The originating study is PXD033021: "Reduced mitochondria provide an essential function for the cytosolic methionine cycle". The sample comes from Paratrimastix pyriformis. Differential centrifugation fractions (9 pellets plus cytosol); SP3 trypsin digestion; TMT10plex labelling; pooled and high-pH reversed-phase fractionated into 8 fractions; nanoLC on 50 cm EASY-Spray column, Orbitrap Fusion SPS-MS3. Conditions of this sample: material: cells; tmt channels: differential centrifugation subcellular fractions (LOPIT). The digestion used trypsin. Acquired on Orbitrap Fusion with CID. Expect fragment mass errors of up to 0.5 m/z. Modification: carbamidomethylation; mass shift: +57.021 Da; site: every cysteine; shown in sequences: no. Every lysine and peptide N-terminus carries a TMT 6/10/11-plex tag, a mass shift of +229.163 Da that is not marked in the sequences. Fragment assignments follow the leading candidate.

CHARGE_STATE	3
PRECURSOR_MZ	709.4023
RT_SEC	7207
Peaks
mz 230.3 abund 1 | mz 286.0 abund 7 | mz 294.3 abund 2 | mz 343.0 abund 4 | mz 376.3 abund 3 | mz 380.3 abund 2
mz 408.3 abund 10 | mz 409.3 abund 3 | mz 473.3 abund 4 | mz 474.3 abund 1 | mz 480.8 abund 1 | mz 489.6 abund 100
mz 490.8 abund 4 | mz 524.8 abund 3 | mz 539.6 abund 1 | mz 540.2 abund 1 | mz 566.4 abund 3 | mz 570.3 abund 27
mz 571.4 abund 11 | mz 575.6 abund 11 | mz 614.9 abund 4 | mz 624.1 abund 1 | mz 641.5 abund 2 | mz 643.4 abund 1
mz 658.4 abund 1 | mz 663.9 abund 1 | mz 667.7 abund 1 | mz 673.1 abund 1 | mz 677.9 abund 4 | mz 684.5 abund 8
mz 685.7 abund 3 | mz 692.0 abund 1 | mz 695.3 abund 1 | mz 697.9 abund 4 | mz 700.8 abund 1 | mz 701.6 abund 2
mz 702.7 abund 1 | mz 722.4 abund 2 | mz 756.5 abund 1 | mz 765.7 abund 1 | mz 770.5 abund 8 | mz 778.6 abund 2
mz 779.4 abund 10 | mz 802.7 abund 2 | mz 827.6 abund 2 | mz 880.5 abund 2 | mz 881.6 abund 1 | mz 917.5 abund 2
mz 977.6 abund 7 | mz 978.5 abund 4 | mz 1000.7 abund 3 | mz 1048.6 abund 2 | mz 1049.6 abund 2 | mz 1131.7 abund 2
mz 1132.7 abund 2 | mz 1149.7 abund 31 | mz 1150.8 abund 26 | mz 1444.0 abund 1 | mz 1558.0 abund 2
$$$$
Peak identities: 376.3 = y1, 473.3 = y2, 684.5 = y4, 343.0 = y4++, 880.5 = y6, 977.6 = y7, 489.6 = y7++, 917.5 = b7, 1048.6 = b8, 524.8 = b8++, 1149.7 = b9, 575.6 = b9++, 779.4 = b13++, 827.6 = b14++, 566.4 = b9-H2O++, 614.9 = b10-H2O++, 570.3 = y3 or b4-H2O, 474.3 = y2 M+1, 881.6 = y6 M+1, 978.5 = y7 M+1, 1049.6 = b8 M+1, 1150.8 = b9 M+1
Candidates, best first:
1. TGSLLTDMTPPVNPPK, probability 0.99
Modified residues: only the fixed ones
Chemical formula: C89[13C]8H162N20[15N]2O28S
Monoisotopic mass: 2125.1859 Da
Intensity explained: 73%
Cleavages seen: 8 of 15
Source protein: Calnexin (PAPYR_413, A0ABQ8UVM9)
Protein positions: 645-660
Taxon: Paratrimastix pyriformis
Neutral mass: 2125.185 Da
Residues the ladder does not order: T1-D7, P11-V12